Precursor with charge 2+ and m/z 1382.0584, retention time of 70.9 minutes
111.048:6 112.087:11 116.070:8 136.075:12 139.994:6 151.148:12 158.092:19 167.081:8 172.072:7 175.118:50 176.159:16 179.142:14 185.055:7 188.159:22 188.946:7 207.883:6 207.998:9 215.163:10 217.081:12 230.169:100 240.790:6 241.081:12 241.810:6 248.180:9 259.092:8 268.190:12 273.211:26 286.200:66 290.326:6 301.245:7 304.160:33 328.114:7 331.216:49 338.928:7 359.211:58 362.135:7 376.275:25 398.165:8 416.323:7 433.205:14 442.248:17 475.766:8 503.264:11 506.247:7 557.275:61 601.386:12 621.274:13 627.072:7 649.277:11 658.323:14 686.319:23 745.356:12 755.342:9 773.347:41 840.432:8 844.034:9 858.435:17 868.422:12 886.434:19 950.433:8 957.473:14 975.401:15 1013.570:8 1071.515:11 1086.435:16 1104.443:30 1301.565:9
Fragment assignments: 112.087 (immonium R-NH3) | 136.075 (immonium Y) | 158.092 (y1-NH3) | 175.118 (y1) | 230.169 (whole tag) | 304.160 (y2) | 331.216 (a1) | 359.211 (b1) | 433.205 (y3) | 442.248 (b2-CH4SO) | 506.247 (b2) | 557.275 (b3-CH4SO) | 621.274 (b3) | 649.277 (y5) | 686.319 (b4-CH4SO) | 975.401 (y7) | 1086.435 (y8-H2O) | 1104.443 (y8)
ID: [TMT6plex]-EM[Oxidation]DES[Phospho]LANLSEDEYYSEEER
Assignment confidence: 0.50
Runners-up: [TMT6plex]-EM[Oxidation]DESLANLS[Phospho]EDEYYSEEER, probability 0.40
Neutral mass: 2762.102 Da

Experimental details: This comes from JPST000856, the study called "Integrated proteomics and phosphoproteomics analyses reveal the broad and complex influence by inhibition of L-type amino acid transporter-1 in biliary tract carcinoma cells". Organism: Homo sapiens. Proteolysis: trypsin. Acquisition was done on Q Exactive.